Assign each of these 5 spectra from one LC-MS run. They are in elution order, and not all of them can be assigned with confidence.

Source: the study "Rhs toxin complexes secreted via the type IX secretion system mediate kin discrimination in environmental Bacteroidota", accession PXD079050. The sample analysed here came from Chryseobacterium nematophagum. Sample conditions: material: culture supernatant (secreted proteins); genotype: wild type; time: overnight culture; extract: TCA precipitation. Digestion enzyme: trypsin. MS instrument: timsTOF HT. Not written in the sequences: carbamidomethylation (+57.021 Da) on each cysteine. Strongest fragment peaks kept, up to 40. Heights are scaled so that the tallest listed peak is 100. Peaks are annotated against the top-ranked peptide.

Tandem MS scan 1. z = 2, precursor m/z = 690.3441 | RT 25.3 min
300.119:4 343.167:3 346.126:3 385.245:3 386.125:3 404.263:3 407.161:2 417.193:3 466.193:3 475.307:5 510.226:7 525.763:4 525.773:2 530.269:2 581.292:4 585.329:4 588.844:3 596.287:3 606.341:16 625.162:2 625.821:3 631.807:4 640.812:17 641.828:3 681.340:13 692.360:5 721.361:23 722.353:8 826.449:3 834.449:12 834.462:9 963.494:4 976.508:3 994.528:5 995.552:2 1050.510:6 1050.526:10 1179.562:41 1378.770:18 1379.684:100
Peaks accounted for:
y3: 404.263
y4: 475.307
y5: 606.341
y6: 721.361
y7: 834.449
y8: 963.494
y9: 1050.526
y9²⁺: 525.763
y10: 1179.562
y11²⁺: 640.812
b4: 417.193
y10-H2O²⁺: 581.292
y11-H2O²⁺: 631.807
precursor-H2O²⁺: 681.340
precursor: 1379.684
internal-Q(deam)SE: 346.126
Best match: VTQ(deam)SEIDMATKR
Match probability: 99%
Calculated monoisotopic mass: 1378.6762 Da
Error: -1.9 ppm

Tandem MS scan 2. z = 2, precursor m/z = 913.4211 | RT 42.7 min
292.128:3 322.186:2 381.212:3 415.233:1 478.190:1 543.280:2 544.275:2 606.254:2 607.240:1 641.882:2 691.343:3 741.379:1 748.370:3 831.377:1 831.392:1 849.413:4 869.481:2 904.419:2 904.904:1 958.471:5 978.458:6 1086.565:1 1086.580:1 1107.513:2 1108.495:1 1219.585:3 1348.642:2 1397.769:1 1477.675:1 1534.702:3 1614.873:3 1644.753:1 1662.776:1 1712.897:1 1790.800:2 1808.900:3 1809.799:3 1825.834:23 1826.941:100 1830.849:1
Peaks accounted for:
y3: 381.212
y4: 544.275
y5: 691.343
y6: 748.370
y7: 849.413
y8: 978.458
y10: 1219.585
y11: 1348.642
y12: 1477.675
y13: 1534.702
y14: 1662.776
b2: 292.128
b4: 478.190
b5: 607.240
y7-H2O: 831.392
y14-H2O: 1644.753
precursor-H2O²⁺: 904.419
precursor-NH3²⁺: 904.904
precursor: 1825.834
Best match: YQGQ(deam)ELQETGFYSFK
Match probability: 98%
Calculated monoisotopic mass: 1824.8206 Da
Error: +3.8 ppm

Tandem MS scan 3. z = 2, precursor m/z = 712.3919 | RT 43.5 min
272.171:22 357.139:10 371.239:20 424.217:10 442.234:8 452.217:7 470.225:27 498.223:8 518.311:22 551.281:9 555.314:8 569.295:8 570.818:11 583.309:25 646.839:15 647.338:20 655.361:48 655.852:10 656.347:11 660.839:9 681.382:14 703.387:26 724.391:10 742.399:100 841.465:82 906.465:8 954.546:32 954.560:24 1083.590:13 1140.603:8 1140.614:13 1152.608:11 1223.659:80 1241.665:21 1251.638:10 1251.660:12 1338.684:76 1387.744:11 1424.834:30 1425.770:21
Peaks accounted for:
y2: 272.171
y3: 371.239
y4: 518.311
y5: 655.361
y6: 742.399
y7: 841.465
y8: 954.546
y9: 1083.590
y10: 1140.614
y10²⁺: 570.818
y11: 1241.665
y12²⁺: 655.852
b5: 470.225
b6: 583.309
b9: 906.465
b11: 1152.608
y6-H2O: 724.391
y11-H2O: 1223.659
y12-H2O²⁺: 646.839
y12-NH3²⁺: 647.338
b5-H2O: 452.217
a6: 555.314
precursor-H2O²⁺: 703.387
internal-S(-h2o)TGE: 357.139
Best match: LS(-h2o)TGELVSHFVPR
Match probability: 50%
Not ruled out: LST(-h2o)GELVSHFVPR, 40%
Same sequence; the site is what is uncertain.

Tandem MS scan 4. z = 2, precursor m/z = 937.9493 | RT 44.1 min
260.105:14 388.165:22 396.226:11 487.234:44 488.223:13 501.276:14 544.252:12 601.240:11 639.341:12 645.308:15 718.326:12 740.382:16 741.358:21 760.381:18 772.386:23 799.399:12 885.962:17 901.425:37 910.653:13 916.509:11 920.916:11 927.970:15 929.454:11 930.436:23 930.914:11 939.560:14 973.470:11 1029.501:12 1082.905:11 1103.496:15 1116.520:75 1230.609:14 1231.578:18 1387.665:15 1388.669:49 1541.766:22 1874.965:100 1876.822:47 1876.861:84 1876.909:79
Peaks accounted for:
y6: 772.386
y7: 901.425
y8: 1029.501
y9: 1116.520
y12: 1387.665
b2: 260.105
b3: 388.165
b4: 487.234
b5: 544.252
b6: 645.308
b9: 973.470
y14-NH3²⁺: 799.399
b7-H2O: 740.382
b7-NH3: 741.358
b11-H2O: 1231.578
y12 isotope: 1388.669
Best match: MQQVGTISQEFYTDVK selected as M+1
Match probability: 85%
Calculated monoisotopic mass: 1872.8928 Da

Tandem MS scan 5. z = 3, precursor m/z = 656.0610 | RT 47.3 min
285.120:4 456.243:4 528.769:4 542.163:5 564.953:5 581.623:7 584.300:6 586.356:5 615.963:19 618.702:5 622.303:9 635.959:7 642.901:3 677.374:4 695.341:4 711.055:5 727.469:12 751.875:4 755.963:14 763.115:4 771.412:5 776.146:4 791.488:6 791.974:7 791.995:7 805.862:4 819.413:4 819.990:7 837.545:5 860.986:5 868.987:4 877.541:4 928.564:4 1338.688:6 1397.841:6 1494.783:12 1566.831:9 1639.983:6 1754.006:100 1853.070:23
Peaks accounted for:
y7: 727.469
y13: 1397.841
y14²⁺: 755.963
y15²⁺: 791.488
y16²⁺: 819.990
y17: 1754.006
y18: 1853.070
b5: 456.243
y8-H2O: 837.545
y17-NH3²⁺: 868.987
y15²⁺ isotope: 791.995
Best match: IVN(deam)GALNISIDKPSGIIIK
Match probability: 90%
Calculated monoisotopic mass: 1965.1510 Da
Error: +5.2 ppm